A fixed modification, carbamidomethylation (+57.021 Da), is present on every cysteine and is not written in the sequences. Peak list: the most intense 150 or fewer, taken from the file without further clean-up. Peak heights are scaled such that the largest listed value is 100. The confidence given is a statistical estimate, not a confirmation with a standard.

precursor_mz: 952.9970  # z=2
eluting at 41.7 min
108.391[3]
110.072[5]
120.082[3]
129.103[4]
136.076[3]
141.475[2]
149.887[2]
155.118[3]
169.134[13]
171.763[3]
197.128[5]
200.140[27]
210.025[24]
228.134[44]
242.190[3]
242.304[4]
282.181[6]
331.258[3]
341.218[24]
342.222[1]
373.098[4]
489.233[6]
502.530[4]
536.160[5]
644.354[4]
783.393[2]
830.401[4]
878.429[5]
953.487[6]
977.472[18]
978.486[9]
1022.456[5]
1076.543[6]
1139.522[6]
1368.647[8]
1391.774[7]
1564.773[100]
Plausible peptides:
  NLIPVYEVFADAFAHAK, 90%
Molecular formula: C91H133N21O24
Monoisotopic mass: 1903.9832 Da
Intensity explained: 72%
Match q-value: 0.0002
From protein: protein disulfide-isomerase (ACA1_040460, L8H2W3)
Residues whose order the peaks leave open: N1-L2, P4-V5, Y6-E7, A10-D11, A12-K17
Interpreted peaks:
  1564.773 y14
  228.134 b2
  200.140 a2
  341.218 b3
  977.472 y9
  169.134 internal PV-CO
  1368.647 y12
  489.233 y9 2+
  1076.543 y10
  110.072 immonium H
  197.128 internal PV
  830.401 y8
  644.354 y6
  129.103 y1-H2O
  136.076 immonium Y
  120.082 immonium F
  342.222 b3 isotope

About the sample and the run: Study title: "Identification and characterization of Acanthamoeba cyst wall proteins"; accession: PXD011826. Species: Acanthamoeba castellanii str. Neff. Sample conditions: strain: Neff; material: purified mature cyst walls. The peptides come from proteins digested with trypsin.